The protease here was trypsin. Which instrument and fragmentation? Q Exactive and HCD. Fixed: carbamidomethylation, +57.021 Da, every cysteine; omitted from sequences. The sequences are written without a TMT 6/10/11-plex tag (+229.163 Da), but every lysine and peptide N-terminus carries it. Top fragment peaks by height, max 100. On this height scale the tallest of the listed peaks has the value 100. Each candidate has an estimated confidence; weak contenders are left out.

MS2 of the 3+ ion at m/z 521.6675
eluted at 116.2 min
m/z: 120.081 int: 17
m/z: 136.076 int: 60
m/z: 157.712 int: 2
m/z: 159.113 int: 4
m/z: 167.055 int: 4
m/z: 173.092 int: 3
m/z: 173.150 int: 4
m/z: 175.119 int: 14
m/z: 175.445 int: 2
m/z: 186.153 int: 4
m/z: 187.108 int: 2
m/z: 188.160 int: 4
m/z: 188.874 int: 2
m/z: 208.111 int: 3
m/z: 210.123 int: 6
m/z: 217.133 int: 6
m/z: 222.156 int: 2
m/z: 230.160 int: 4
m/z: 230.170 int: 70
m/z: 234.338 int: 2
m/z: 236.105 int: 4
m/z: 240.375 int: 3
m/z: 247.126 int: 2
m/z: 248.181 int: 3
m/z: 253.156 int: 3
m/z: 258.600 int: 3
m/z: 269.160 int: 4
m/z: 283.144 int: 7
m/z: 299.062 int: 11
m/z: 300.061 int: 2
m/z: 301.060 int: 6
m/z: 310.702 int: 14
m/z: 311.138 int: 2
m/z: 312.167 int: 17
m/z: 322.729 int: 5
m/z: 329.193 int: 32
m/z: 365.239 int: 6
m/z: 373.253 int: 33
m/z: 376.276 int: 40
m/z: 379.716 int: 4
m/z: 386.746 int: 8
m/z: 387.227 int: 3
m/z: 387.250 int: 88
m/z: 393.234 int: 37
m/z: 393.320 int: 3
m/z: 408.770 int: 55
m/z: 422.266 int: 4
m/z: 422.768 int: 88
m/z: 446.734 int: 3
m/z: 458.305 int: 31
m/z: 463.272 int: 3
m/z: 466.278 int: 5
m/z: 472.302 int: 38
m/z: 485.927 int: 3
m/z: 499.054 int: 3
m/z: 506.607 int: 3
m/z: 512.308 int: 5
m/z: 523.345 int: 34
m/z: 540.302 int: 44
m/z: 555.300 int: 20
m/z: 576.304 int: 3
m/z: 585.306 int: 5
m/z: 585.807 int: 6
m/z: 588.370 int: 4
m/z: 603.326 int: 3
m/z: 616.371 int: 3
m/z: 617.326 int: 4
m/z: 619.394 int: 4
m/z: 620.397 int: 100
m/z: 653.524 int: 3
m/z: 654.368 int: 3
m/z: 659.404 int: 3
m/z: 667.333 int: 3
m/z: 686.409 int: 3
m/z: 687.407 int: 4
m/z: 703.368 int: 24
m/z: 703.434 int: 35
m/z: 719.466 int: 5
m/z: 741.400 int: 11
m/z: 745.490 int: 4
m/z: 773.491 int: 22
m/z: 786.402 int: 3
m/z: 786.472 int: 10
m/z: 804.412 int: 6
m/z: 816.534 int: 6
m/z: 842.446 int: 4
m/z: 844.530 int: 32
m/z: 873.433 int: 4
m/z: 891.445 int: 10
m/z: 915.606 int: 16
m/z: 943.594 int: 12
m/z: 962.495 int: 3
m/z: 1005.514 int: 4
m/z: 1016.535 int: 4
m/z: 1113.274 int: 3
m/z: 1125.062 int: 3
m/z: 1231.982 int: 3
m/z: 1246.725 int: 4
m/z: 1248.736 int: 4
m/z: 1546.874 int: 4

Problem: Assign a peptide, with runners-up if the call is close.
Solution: KGEAVPFK
Match confidence: 99%
Lower-ranked matches: nothing close

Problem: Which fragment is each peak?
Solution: imm F = 120.081, whole tag = 230.170, y3++ = 310.702, b2++ = 322.729, y1 = 376.276, b3++ = 387.250, b4++ = 422.768, b5++ = 472.302, y2 = 523.345, y3 = 620.397, y4 = 719.466, a3 = 745.490, b3 = 773.491, a4 = 816.534, b4 = 844.530, a5 = 915.606, b5 = 943.594
Apparently also in the isolation window: YFYTSVSRPGR (3+, m/z 521.28): y1 = 175.119, y3 = 329.193, b2 = 540.302, b3 = 703.368, b4 = 804.412, b5 = 891.445